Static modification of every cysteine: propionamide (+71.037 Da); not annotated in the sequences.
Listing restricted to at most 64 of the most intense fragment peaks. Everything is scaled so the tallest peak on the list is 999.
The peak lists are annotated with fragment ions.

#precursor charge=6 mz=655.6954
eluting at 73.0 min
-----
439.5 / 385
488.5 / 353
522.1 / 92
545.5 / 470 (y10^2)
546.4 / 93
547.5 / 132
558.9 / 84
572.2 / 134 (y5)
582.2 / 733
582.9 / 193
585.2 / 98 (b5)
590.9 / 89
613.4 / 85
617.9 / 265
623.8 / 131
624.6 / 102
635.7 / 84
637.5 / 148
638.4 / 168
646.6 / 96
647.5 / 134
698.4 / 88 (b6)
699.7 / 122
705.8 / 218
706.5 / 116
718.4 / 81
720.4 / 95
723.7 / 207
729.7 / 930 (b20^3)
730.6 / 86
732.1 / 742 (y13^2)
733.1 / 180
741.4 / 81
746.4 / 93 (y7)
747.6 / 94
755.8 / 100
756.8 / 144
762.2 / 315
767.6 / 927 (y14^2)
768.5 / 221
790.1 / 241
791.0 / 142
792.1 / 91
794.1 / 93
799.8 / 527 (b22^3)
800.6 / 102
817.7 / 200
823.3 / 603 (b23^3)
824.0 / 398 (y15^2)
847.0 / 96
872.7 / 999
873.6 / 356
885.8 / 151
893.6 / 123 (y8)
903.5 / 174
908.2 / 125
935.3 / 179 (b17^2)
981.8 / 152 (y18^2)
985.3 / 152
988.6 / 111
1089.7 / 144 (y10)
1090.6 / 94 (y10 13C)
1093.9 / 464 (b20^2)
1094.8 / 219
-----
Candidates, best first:
- LKETLLGDSLADEKQQVVFAPIAFPEPVFSSSIKPK (99%)
Modified residues: none | Chemical formula: C182H290N42O54 | Monoisotopic mass: 3928.1238 Da | Mass error: +1.3 ppm | Explained intensity: 42% | Backbone bonds with an ion: 12 of 35 | Neutral mass: 3928.129 Da | Residues the ladder does not order: L1-L5, G7-V17, F19-A20, F24-E26, P27-V28, S32-K36

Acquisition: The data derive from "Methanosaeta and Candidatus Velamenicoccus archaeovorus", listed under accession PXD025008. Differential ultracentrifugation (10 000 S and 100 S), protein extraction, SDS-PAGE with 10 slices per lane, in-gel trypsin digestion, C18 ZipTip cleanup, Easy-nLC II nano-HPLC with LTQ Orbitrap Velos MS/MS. Digested with trypsin. Precursors were fragmented using CID; instrument: LTQ Orbitrap Velos. MS2 resolution: low (0.5 m/z tolerance).